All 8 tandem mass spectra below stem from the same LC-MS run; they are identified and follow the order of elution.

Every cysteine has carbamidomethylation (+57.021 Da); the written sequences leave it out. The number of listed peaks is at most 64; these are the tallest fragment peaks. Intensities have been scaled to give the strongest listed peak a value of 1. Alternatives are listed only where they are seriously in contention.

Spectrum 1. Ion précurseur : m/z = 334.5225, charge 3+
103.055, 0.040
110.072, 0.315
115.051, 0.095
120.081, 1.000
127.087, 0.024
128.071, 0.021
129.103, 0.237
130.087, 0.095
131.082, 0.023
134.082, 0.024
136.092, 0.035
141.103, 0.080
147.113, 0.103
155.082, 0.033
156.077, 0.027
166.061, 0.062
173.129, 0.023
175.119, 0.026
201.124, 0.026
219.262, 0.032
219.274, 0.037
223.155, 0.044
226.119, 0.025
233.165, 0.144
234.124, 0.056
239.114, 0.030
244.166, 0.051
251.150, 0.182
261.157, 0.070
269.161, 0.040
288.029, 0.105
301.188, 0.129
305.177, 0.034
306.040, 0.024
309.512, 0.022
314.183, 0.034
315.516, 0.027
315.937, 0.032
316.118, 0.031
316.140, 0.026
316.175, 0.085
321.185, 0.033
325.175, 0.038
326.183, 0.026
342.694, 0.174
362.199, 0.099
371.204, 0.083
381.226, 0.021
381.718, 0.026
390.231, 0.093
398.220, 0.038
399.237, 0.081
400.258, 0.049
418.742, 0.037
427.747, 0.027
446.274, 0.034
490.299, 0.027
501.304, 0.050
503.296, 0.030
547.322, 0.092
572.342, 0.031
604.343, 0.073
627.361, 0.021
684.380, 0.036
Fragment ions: {"y1 +K": 147.113, "y2 2+ +N": 131.082, "y3 +K[+114.0429]": 503.296, "y4 +T": 604.343, "y6 2+ +LH": 427.747, "b3 +FLH": 398.220, "b5 2+ +TK[+114.0429]": 371.204, "y1-H2O": 129.103, "y1-NH3": 130.087, "y6-H2O 2+": 418.742, "b5-H2O 2+": 362.199, "a2": 233.165, "int(LH-CO)": 223.155, "int(HT)": 239.114, "int(LH)": 251.150, "H immonium": 110.072, "F immonium": 120.081}
Possible identities: {"FLHTK[+114.0429]NK": "confident"}
Elemental formula: C45H72N14O12; Mass error: +0.3 ppm

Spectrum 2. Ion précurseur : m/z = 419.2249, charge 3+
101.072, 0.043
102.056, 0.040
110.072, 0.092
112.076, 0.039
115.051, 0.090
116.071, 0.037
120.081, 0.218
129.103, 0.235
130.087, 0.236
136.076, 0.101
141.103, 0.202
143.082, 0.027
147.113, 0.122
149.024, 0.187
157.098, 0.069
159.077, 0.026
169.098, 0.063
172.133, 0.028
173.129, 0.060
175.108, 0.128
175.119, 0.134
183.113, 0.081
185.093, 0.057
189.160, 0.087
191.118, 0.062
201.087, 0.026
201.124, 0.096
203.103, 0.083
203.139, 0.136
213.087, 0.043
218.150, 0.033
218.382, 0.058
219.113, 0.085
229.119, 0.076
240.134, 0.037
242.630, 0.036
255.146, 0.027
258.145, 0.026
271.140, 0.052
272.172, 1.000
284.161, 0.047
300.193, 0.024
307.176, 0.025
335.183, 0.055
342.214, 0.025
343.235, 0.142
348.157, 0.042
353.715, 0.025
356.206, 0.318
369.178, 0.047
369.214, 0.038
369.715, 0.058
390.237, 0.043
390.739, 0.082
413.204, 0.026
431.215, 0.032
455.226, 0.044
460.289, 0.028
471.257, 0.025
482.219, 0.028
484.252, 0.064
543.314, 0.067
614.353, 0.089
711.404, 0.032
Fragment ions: {"y1 +R": 175.119, "y2 +P": 272.172, "y4 +PD": 484.252, "y4 2+": 242.630, "b2 +TT": 203.103, "b4 +VE": 431.215, "y2-NH3": 255.146, "b2-H2O": 185.093, "b3-H2O": 284.161, "b4-H2O": 413.204, "a2": 175.108, "int(K[+114.0429]PD)": 455.226, "int(EVK[+114.0429])": 471.257, "E immonium": 102.056}
Possible identities: {"TTVEVK[+114.0429]PDPR": "confident"}
Elemental formula: C53H90N16O19; Mass error: -3.1 ppm

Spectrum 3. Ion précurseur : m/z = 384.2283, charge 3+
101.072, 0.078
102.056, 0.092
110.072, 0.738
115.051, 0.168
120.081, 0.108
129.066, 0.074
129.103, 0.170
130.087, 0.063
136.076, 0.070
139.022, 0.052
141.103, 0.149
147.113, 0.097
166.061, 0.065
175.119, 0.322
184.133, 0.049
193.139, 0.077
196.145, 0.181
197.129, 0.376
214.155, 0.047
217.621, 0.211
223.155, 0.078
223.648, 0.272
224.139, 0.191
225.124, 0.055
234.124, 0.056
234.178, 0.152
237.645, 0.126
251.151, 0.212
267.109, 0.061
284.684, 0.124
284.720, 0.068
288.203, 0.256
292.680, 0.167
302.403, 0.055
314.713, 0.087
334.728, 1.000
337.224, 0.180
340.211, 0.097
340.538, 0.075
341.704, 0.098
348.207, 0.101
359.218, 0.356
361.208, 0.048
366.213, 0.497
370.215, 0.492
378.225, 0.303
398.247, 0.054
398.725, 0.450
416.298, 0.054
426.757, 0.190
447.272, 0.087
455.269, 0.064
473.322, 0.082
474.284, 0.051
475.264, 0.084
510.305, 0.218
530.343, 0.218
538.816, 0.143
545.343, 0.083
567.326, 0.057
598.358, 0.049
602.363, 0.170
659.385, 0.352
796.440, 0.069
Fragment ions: {"y1 +R": 175.119, "y2 +I": 288.203, "y3 +K[+114.0429]": 530.343, "y4 +E": 659.385, "y5 +H": 796.440, "y5 2+": 398.725, "y6 2+ +L": 455.269, "b2-H2O": 224.139, "b2-NH3": 225.124, "b3-H2O": 337.224, "b4-H2O": 474.284, "b4-NH3": 475.264, "b4-H2O 2+": 237.645, "a1": 101.072, "a2": 214.155, "p-H2O 3+": 378.225, "E immonium": 102.056, "H immonium": 110.072}
Possible identities: {"QLLHEK[+114.0429]IR": "confident"}
Elemental formula: C50H87N17O14; Mass error: +1.1 ppm

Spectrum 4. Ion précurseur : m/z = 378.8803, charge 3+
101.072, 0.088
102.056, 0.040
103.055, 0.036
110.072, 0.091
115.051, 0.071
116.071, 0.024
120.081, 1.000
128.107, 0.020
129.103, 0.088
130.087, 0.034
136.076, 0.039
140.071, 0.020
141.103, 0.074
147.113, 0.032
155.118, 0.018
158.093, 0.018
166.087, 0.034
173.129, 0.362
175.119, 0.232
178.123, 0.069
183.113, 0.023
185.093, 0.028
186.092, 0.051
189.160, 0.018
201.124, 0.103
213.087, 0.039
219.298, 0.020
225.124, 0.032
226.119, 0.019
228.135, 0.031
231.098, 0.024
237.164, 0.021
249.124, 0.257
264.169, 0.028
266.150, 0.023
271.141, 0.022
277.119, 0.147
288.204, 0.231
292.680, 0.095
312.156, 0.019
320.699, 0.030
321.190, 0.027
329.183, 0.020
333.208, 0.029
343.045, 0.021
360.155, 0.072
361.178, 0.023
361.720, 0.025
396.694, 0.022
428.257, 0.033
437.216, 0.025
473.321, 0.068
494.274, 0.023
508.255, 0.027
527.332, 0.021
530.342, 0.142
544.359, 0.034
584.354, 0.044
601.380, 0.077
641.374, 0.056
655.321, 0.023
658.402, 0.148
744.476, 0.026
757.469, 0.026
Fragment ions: {"y1 +R": 175.119, "y2 +L": 288.204, "y3 +K[+114.0429]": 530.342, "y4 +Q": 658.402, "y5 +V": 757.469, "b2 +FE": 277.119, "y1-NH3": 158.093, "y4-NH3": 641.374, "y4-NH3 2+": 321.190, "b3-H2O": 360.155, "a2": 249.124, "int(TV-CO)": 173.129, "int(TV-H2O)": 183.113, "int(TV)": 201.124, "int(ET-H2O)": 213.087, "int(VQ)": 228.135, "int(ET)": 231.098, "int(TVQ)": 329.183, "Q immonium": 101.072, "E immonium": 102.056, "F immonium": 120.081}
Possible identities: {"FETVQK[+114.0429]LR": "confident"}
Elemental formula: C50H83N15O15; Mass error: -0.2 ppm

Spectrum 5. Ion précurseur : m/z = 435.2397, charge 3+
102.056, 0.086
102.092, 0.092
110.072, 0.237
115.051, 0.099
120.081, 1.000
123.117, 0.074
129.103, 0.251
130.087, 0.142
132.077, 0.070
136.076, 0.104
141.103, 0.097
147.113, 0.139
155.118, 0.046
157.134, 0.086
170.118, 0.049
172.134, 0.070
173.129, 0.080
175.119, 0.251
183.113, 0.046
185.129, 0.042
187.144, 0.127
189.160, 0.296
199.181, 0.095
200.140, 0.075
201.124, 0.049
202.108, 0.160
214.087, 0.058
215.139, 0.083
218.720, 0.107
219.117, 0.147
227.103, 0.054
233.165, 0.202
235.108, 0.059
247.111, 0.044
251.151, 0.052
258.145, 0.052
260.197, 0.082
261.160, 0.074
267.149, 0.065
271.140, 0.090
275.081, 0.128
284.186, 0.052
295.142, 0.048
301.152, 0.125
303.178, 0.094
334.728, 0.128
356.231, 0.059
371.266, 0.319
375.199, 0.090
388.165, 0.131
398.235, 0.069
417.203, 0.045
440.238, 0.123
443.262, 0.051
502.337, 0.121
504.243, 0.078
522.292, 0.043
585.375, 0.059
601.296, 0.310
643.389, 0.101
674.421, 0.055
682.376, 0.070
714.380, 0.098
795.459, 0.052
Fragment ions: {"y1 +K": 147.113, "y2 +L": 260.197, "y3 +K[+114.0429]": 502.337, "y5 +TA": 674.421, "b2 +NC": 275.081, "b3 +L": 388.165, "y1-H2O": 129.103, "y1-NH3": 130.087, "E immonium": 102.056}
Possible identities: {"NCLLETAK[+114.0429]LK": "probable"}
Elemental formula: C55H98N16O18S; Mass error: +0.5 ppm

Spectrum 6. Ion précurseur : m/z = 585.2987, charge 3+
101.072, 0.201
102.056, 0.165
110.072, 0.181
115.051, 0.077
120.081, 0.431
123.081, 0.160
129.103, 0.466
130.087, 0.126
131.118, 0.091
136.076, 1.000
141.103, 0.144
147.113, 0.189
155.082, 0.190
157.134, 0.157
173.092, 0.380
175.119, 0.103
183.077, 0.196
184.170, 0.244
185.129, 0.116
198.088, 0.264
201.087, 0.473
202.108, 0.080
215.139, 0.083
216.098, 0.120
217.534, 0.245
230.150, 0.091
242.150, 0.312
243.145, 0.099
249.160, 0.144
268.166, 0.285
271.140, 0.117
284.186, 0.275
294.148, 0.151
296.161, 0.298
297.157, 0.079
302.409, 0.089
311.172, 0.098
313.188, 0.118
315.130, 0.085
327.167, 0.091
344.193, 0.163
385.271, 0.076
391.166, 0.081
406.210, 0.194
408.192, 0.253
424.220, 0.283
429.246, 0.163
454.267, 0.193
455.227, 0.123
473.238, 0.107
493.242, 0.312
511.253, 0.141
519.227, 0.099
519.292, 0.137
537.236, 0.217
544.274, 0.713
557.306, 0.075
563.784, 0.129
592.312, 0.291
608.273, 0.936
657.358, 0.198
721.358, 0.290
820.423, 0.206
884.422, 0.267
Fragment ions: {"y1 +K": 147.113, "y2 +M[+15.9949]": 294.148, "y3 +N": 408.192, "y4 +E": 537.236, "y5 +A": 608.273, "y6 +I": 721.358, "y7 +Y": 884.422, "y8 2+ +K[+114.0429]": 563.784, "b2 +EA": 201.087, "y1-H2O": 129.103, "y1-NH3": 130.087, "y2-CH4SO": 230.150, "y3-CH4SO": 344.193, "y3-NH3": 391.166, "y4-CH4SO": 473.238, "y4-H2O": 519.227, "y5-CH4SO": 544.274, "y6-CH4SO": 657.358, "y7-CH4SO": 820.423, "b2-H2O": 183.077, "b3-H2O": 296.161, "b4-H2O": 424.220, "b5-H2O": 511.253, "a1": 102.056, "a2": 173.092, "int(AI-CO)": 157.134, "int(AI)": 185.129, "int(QS-H2O)": 198.088, "int(QS)": 216.098, "int(IQ)": 242.150, "int(AIQ)": 313.188, "int(AEN)": 315.130, "int(K[+114.0429]Y)": 406.210, "int(SVK[+114.0429])": 429.246, "int(K[+114.0429]YI)": 519.292, "int(QSVK[+114.0429])": 557.306, "int(SVK[+114.0429]Y)": 592.312, "Q immonium": 101.072, "Y immonium": 136.076}
Possible identities: {"EAIQSVK[+114.0429]YIAENM[+15.9949]K": "confident"}
Elemental formula: C75H124N20O26S; Mass error: +1.5 ppm

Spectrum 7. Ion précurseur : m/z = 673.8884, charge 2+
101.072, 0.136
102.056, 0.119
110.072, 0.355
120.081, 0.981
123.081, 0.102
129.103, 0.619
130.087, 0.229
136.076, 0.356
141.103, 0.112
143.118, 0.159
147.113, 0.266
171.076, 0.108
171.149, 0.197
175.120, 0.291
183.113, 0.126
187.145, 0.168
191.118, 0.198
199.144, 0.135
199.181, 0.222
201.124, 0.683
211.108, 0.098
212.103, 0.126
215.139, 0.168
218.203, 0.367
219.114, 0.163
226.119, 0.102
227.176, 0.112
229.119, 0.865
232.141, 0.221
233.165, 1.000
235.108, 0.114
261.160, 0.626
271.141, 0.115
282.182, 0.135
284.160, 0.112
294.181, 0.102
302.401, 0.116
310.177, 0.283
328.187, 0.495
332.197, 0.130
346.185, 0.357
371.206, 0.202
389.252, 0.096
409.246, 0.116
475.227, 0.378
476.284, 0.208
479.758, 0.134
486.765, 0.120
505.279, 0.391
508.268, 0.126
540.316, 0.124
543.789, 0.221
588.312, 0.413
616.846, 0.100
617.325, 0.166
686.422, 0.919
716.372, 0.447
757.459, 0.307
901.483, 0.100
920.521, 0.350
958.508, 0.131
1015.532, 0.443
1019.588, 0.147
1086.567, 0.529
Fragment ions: {"y1 +K": 147.113, "y2 +K[+114.0429]": 389.252, "y3 +S": 476.284, "y5 +PL": 686.422, "y6 +A": 757.459, "y7 +Y": 920.521, "y8 +V": 1019.588, "b2 +EV": 229.119, "b3 +V": 328.187, "y1-H2O": 129.103, "y1-NH3": 130.087, "b2-H2O": 211.108, "b3-H2O": 310.177, "b4-H2O": 409.246, "a1": 102.056, "a2": 201.124, "int(APL)": 282.182, "int(PLSK[+114.0429])": 540.316, "Y immonium": 136.076}
Possible identities: {"EVVVYAPLSK[+114.0429]K": "confident"}
Elemental formula: C62H103N15O18; Mass error: +1.3 ppm

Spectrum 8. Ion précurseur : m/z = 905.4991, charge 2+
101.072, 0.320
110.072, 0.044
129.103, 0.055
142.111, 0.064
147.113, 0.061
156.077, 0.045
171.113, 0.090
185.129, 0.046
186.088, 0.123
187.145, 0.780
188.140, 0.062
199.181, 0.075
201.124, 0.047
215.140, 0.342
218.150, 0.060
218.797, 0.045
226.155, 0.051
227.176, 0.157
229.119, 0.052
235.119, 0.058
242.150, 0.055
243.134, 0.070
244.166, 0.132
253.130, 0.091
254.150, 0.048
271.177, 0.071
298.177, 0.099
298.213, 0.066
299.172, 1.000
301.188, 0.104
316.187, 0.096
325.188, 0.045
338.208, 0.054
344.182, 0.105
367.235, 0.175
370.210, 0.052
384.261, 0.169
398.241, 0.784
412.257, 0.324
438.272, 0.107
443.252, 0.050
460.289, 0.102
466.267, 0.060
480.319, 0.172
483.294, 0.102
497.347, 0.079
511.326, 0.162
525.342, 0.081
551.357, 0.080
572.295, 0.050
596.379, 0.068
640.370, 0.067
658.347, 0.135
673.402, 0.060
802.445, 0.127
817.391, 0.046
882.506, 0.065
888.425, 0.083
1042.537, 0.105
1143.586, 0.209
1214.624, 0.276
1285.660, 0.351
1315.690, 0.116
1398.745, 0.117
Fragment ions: {"y1 +K": 147.113, "y2 +P": 244.166, "y3 +G": 301.188, "y4 +P": 398.241, "y5 +L": 511.326, "y6 +E": 640.370, "y7 +K[+114.0429]": 882.506, "y8 +C": 1042.537, "y9 +T": 1143.586, "y9 2+": 572.295, "y10 +A": 1214.624, "y11 +A": 1285.660, "y12 +L": 1398.745, "b2 +LG": 171.113, "b3 +Q": 299.172, "b4 +L": 412.257, "b5 +L": 525.342, "b6 +A": 596.379, "y1-H2O": 129.103, "y2-H2O": 226.155, "a3": 271.177, "a4": 384.261, "a5": 497.347, "int(LA)": 185.129, "int(GQ)": 186.088, "int(LL-CO)": 199.181, "int(EL-CO)": 215.140, "int(LL)": 227.176, "int(QL)": 242.150, "int(EL)": 243.134, "int(LLA)": 298.213, "Q immonium": 101.072}
Possible identities: {"LGQLLAATCK[+114.0429]ELPGPK": "confident"}
Elemental formula: C79H136N22O24S; Mass error: +1.0 ppm

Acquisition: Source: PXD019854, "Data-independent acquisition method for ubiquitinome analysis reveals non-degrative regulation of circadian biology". The specimen is from Homo sapiens. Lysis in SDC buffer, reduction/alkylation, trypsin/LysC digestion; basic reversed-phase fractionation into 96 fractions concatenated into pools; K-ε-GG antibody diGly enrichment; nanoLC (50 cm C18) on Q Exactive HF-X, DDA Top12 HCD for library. Experimental condition: strain: U2OS; material: cells; treatment: MG132 (proteasome inhibitor); dose: 10 µM; time: 4 h; medium: DMEM with 10% fetal bovine serum; extract: diGly (K-ε-GG) antibody enrichment; fraction: pool P1. The peptides result from digestion with trypsin. Fragmentation by HCD.